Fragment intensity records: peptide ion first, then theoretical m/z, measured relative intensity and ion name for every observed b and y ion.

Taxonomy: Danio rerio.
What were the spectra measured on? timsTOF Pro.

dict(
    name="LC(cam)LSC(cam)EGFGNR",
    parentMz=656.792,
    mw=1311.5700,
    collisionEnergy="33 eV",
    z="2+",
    ms2=[(274.122,340,"b(2)"),(289.162,395,"y(2)"),(346.183,274,"y(3)"),(387.206,999,"b(3)"),(474.238,307,"b(4)"),(493.252,505,"y(4)"),(550.273,395,"y(5)"),(634.269,176,"b(5)"),(679.316,252,"y(6)"),(763.311,318,"b(6)"),(839.346,274,"y(7)"),(926.378,922,"y(8)"),(967.401,285,"b(8)"),(1024.423,110,"b(9)"),(1039.463,494,"y(9)"),(1199.493,99,"y(10)")]
)

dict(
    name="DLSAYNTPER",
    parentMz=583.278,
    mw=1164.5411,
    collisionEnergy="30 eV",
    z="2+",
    ms2=[(304.162,149,"y(2)"),(316.150,468,"b(3)"),(387.187,262,"b(4)"),(401.214,425,"y(3)"),(502.262,468,"y(4)"),(550.251,283,"b(5)"),(616.305,574,"y(5)"),(765.341,170,"b(7)"),(779.368,999,"y(6)"),(850.405,900,"y(7)"),(937.437,808,"y(8)")]
)

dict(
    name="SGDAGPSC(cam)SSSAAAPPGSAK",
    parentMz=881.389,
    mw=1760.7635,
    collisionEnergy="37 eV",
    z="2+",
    ms2=[(260.088,117,"b(3)"),(305.182,76,"y(3)"),(331.125,137,"b(4)"),(362.203,86,"y(4)"),(388.146,124,"b(5)"),(459.256,323,"y(5)"),(485.199,158,"b(6)"),(556.309,999,"y(6)"),(572.231,137,"b(7)"),(627.346,240,"y(7)"),(698.383,251,"y(8)"),(732.262,65,"b(8)"),(769.420,158,"y(9)"),(819.294,110,"b(9)"),(856.452,31,"y(10)"),(906.326,76,"b(10)"),(943.484,185,"y(11)"),(993.358,34,"b(11)"),(1030.516,69,"y(12)"),(1064.395,34,"b(12)"),(1135.432,31,"b(13)"),(1190.547,106,"y(13)"),(1206.469,155,"b(14)")]
)

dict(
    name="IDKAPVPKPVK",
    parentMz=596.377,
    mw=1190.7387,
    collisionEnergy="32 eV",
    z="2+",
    ms2=[(246.181,313,"y(2)"),(343.234,522,"y(3)"),(357.213,522,"b(3)"),(428.250,686,"b(4)"),(471.329,745,"y(4)"),(525.303,418,"b(5)"),(568.382,999,"y(5)"),(624.372,775,"b(6)"),(667.450,537,"y(6)"),(764.503,850,"y(7)"),(835.540,537,"y(8)"),(849.519,298,"b(8)"),(1045.641,164,"b(10)")]
)

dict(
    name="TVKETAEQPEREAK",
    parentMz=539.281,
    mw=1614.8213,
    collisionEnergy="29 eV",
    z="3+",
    ms2=[(218.150,175,"y(2)"),(347.193,430,"y(3)"),(365.198,902,"y(6)^2"),(380.198,412,"b(7)^2"),(444.227,543,"b(8)^2"),(458.261,657,"b(4)"),(493.749,421,"y(8)^2"),(503.294,79,"y(4)"),(529.267,412,"y(9)^2"),(559.309,202,"b(5)"),(579.791,500,"y(10)^2"),(630.346,473,"b(6)"),(632.336,999,"y(5)"),(635.325,403,"b(11)^2"),(644.312,902,"y(11)^2"),(699.847,692,"b(12)^2"),(708.360,894,"y(12)^2"),(729.389,824,"y(6)"),(735.365,96,"b(13)^2"),(757.894,342,"y(13)^2"),(759.388,377,"b(7)"),(857.448,79,"y(7)"),(887.447,96,"b(8)"),(984.500,88,"b(9)"),(986.490,79,"y(8)"),(1057.527,193,"y(9)"),(1158.575,79,"y(10)")]
)

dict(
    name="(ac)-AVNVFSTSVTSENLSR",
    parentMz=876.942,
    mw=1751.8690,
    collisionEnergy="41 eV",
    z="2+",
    ms2=[(213.123,999,"b(2)"),(262.151,453,"y(2)"),(327.166,783,"b(3)"),(375.235,474,"y(3)"),(426.235,700,"b(4)"),(489.278,505,"y(4)"),(573.303,402,"b(5)"),(618.321,371,"y(5)"),(660.335,124,"b(6)"),(705.353,422,"y(6)"),(806.400,525,"y(7)"),(905.469,216,"y(8)"),(992.501,299,"y(9)"),(1093.548,93,"y(10)"),(1180.580,422,"y(11)"),(1327.649,103,"y(12)"),(1540.760,268,"y(14)")]
)

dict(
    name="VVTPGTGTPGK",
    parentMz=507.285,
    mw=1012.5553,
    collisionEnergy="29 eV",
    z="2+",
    ms2=[(300.192,660,"b(3)"),(301.187,375,"y(3)"),(402.235,375,"y(4)"),(454.266,839,"b(5)"),(560.304,161,"y(6)"),(617.325,999,"y(7)"),(714.378,589,"y(8)"),(815.426,178,"y(9)"),(867.457,178,"b(10)"),(914.494,428,"y(10)")]
)

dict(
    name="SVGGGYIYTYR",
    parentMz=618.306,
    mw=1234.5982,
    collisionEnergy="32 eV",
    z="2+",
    ms2=[(301.151,811,"b(4)"),(338.182,521,"y(2)"),(439.230,348,"y(3)"),(521.235,391,"b(6)"),(602.293,261,"y(4)"),(715.377,709,"y(5)"),(878.441,376,"y(6)"),(935.462,739,"y(7)"),(992.484,145,"y(8)"),(1049.505,999,"y(9)")]
)

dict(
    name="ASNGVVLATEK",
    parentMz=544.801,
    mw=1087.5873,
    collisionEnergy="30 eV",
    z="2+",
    ms2=[(273.119,112,"b(3)"),(276.155,51,"y(2)"),(330.141,76,"b(4)"),(377.203,98,"y(3)"),(429.209,84,"b(5)"),(448.240,468,"y(4)"),(528.278,78,"b(6)"),(561.324,531,"y(5)"),(660.393,999,"y(6)"),(759.461,174,"y(7)"),(816.483,268,"y(8)"),(930.525,106,"y(9)"),(942.489,45,"b(10)"),(1017.557,55,"y(10)")]
)

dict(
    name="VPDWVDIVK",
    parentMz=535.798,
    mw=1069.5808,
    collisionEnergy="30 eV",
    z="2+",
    ms2=[(312.155,473,"b(3)"),(359.265,242,"y(3)"),(474.292,347,"y(4)"),(498.235,768,"b(4)"),(573.361,337,"y(5)"),(597.303,431,"b(5)"),(712.330,452,"b(6)"),(759.440,978,"y(6)"),(825.414,379,"b(7)"),(874.467,999,"y(7)"),(924.483,326,"b(8)"),(971.520,379,"y(8)")]
)